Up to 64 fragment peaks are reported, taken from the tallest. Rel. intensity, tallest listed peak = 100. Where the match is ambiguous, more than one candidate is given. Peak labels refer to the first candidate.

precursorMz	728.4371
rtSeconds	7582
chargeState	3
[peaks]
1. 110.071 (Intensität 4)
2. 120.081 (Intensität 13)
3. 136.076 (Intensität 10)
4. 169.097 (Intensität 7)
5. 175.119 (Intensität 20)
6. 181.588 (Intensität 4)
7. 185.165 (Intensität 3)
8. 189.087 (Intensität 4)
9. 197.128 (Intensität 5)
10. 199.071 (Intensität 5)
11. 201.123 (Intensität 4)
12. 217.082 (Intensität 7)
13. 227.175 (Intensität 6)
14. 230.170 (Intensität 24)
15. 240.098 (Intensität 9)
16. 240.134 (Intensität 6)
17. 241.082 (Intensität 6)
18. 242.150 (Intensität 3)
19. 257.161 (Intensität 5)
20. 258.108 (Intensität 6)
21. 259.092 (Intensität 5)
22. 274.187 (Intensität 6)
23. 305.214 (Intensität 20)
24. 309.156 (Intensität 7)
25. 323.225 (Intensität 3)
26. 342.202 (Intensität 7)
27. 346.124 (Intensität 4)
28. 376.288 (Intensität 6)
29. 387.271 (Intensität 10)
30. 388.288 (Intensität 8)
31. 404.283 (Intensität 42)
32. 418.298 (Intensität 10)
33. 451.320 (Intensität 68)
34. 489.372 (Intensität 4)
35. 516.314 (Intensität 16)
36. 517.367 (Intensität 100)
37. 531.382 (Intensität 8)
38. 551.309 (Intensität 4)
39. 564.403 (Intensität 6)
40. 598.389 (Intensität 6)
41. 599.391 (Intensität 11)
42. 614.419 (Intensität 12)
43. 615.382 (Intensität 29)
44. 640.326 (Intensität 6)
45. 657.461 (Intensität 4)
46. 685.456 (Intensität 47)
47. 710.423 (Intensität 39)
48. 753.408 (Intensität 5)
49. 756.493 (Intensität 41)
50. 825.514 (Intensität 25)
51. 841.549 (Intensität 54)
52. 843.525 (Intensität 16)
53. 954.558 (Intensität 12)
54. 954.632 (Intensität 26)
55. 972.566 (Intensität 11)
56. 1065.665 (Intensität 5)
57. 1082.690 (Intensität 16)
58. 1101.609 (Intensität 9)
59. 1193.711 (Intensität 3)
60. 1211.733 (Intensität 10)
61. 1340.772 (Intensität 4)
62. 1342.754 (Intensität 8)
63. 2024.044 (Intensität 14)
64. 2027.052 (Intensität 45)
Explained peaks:
* 175.119 = y1
* 274.187 = y2
* 387.271 = y3
* 516.314 = y4
* 615.382 = y5
* 841.549 = y7
* 954.632 = y8
* 1082.690 = y9
* 1211.733 = y10
* 1340.772 = y11
* 404.283 = b1
* 517.367 = b2
* 614.419 = b3
* 685.456 = b4
* 756.493 = b5
* 843.525 = b6
* 972.566 = b7
* 1101.609 = b8
* 1342.754 = b10
* 257.161 = y2-NH3
* 1065.665 = y9-NH3
* 825.514 = b6-H2O
* 954.558 = b7-H2O
* 376.288 = a1
* 489.372 = a2
* 657.461 = a4
* 169.097 = internal PA
* 189.087 = internal SE-CO
* 199.071 = internal SE-H2O
* 217.082 = internal SE
* 227.175 = internal LL
* 240.098 = internal EQ-H2O
* 240.134 = internal PAA
* 241.082 = internal EE-H2O
* 242.150 = internal QL
* 258.108 = internal EQ
* 259.092 = internal EE
* 342.202 = internal LVE
* 346.124 = internal SEE
* 305.214 = cleaved tag
Peptide matches:
1) (tmtpro)-VIPAASEEQLLLVELVR, probability 99%
Formula: C93[13C]7H172N22[15N]2O29; Theoretical neutral mass: 2182.2898 Da; Mass error: -0.1 ppm; Bonds covered: 15 of 16; Protein match: Protein DOP1A (Dop1a, Q8BL99); Organism: Mus musculus; Residues whose order the peaks leave open: none

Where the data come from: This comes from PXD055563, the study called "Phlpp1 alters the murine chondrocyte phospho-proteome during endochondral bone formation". This sample is of Mus musculus origin. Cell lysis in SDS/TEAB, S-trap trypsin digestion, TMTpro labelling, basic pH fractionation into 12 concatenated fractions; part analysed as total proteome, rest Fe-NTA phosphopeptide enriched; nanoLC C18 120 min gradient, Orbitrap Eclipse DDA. Proteins were digested with trypsin.